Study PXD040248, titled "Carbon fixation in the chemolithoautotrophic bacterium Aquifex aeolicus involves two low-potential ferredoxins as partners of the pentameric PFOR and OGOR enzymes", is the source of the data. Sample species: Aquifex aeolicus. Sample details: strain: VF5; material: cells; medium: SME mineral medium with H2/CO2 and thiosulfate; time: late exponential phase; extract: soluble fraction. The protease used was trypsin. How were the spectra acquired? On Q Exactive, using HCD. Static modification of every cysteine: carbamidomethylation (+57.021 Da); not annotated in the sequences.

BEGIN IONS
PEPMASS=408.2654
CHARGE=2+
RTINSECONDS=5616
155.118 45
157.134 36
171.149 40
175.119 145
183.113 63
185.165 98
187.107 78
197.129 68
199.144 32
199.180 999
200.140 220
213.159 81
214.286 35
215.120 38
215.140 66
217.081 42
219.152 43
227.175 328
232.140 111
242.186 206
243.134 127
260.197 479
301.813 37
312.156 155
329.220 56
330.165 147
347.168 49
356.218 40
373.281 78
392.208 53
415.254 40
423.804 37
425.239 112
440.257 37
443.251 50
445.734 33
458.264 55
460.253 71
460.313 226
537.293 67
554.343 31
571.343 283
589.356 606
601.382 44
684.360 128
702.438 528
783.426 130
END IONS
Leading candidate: ILESLKI
Match confidence: firm
Formula: C38H70N8O11
Theoretical neutral mass: 814.5164 Da
Intensity explained: 71%
Bonds covered: 5 of 6
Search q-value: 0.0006
Protein: Gfo/Idh/MocA-like oxidoreductase N-terminal domain-containing protein (aq_440, O66751)
Residues: 258-264
Measured neutral mass: 814.516 Da
Assignments:
199.18 → a2
215.14 → int LE-CO
217.08 → int ES
227.18 → b2
242.19 → y2-H2O
243.13 → int LE
260.20 → y2
312.16 → int LES-H2O
329.22 → int SLK
330.17 → int LES
356.22 → b3
373.28 → y3
415.25 → a4
425.24 → b4-H2O
443.25 → b4
458.26 → int ESLK
460.31 → y4
571.34 → y5-H2O
589.36 → y5
702.44 → y6